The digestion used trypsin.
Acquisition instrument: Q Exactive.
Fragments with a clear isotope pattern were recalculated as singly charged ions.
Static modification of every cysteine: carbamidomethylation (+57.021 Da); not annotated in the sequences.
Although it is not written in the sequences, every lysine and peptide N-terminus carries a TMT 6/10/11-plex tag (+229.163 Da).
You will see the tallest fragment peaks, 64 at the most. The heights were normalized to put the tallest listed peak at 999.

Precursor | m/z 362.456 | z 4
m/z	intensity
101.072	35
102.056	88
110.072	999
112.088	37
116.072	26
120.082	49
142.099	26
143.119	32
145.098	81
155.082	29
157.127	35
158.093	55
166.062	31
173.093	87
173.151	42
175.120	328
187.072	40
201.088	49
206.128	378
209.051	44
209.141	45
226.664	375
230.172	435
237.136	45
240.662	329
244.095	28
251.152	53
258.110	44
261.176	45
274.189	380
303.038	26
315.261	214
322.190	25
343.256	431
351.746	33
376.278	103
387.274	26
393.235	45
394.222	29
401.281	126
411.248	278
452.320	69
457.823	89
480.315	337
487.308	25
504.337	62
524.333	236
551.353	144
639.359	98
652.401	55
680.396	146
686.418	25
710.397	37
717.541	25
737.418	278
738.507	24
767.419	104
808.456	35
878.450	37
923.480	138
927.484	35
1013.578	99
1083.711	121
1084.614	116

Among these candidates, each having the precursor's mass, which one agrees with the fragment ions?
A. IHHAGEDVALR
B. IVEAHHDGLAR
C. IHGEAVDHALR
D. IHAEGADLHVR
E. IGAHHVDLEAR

Answer: D
The b and y ions that match come to 4 for A, 2 for B, 6 for C, 16 for D and 2 for E.

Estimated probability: 0.99
Annotation: 102.056 Imm-E | 110.072 Imm-H | 112.088 Imm-R-17 | 158.093 y1-17 | 173.093 internal AE-28 | 175.120 y1 | 187.072 internal EG | 201.088 internal AE | 206.128 y3(2+) | 209.141 internal HV-28 | 230.172 whole tag | 237.136 internal HV | 240.662 b2(2+) | 244.095 internal GAD | 251.152 internal LH | 258.110 internal AEG | 274.189 y2 | 315.261 a1 | 343.256 b1 | 393.235 y3-18 | 394.222 y3-17 | 411.248 y3 | 452.320 a2 | 480.315 b2 | 524.333 y4 | 551.353 b3 | 639.359 y5 | 652.401 a4 | 680.396 b4 | 710.397 y6 | 737.418 b5 | 767.419 y7 | 808.456 b6 | 878.450 y8-18 | 923.480 b7